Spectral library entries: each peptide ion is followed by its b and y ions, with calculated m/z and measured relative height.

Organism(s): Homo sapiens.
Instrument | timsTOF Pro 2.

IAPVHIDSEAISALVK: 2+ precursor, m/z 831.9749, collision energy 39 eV
246.181 835 y2
430.302 734 y4
517.334 999 y5
518.309 519 b5
701.456 582 y7
746.420 885 b7
833.452 607 b8
917.530 594 y9
962.494 240 b9
1032.557 594 y10
1033.531 506 b10
1145.641 645 y11
1233.647 531 b12
1381.769 670 y13

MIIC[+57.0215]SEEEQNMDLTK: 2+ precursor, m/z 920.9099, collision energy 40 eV
245.132 434 b2
358.216 726 b3
361.245 999 y3
476.271 500 y4
518.247 688 b4
605.279 320 b5
607.312 537 y5
721.355 386 y6
849.413 311 y7
863.364 292 b7
978.456 528 y8
1107.499 377 y9
1234.508 264 b10
1236.541 481 y10
1323.573 264 y11
1483.604 207 y12

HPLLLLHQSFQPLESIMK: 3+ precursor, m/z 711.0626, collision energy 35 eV
235.119 637 b2
278.153 500 y2
348.203 725 b3
461.287 516 b4
476.790 564 b8²⁺
478.269 532 y4
520.306 999 b9²⁺
574.371 306 b5
590.308 370 y10²⁺
607.312 572 y5
654.337 862 y11²⁺
657.870 741 b11²⁺
687.455 314 b6
720.396 411 y6
722.866 72 y12²⁺
779.408 628 y13²⁺
817.449 540 y7
824.514 177 b7
870.975 637 b15²⁺
892.492 540 y15²⁺
945.507 370 y8
949.034 653 y16²⁺
997.561 467 y17²⁺
1039.605 338 b9
1092.576 330 y9
1179.608 250 y10
1186.673 185 b10
1307.666 379 y11
1314.732 306 b11

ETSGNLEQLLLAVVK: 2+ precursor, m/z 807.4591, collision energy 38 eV
246.181 310 y2
345.250 375 y3
375.151 310 b4
416.287 958 y4
489.194 190 b5
529.371 624 y5
602.278 365 b6
642.455 467 y6
731.321 264 b7
755.539 990 y7
859.379 254 b8
883.598 268 y8
972.463 310 b9
1012.640 999 y9
1085.547 222 b10
1125.724 439 y10
1198.631 88 b11
1239.767 106 y11
1269.668 143 b12
1296.789 296 y12
1383.821 310 y13

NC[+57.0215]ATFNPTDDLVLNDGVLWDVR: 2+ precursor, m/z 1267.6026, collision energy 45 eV
346.118 490 b3
389.214 735 y3
575.294 500 y4
594.234 368 b5
688.378 999 y5
708.277 698 b6
844.468 292 y7
959.495 330 y8
1186.621 207 y10

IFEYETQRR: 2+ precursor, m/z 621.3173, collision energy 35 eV
261.160 210 b2
331.220 580 y2
390.202 612 b3
459.279 403 y3
553.266 443 b4
560.326 427 y4
689.369 427 y5
783.356 483 b6
852.432 999 y6
981.475 620 y7
1067.516 620 b8
1128.543 459 y8

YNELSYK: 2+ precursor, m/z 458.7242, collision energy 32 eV
310.176 781 y2
397.208 409 y3
407.156 572 b3
510.292 999 y4
639.335 836 y5
753.378 790 y6

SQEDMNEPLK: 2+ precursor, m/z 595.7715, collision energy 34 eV
216.098 628 b2
345.140 580 b3
357.250 403 y3
460.167 508 b4
486.292 596 y4
600.335 234 y5
705.251 370 b6
731.376 999 y6
834.293 242 b7
846.403 459 y7
975.445 379 y8
1103.504 282 y9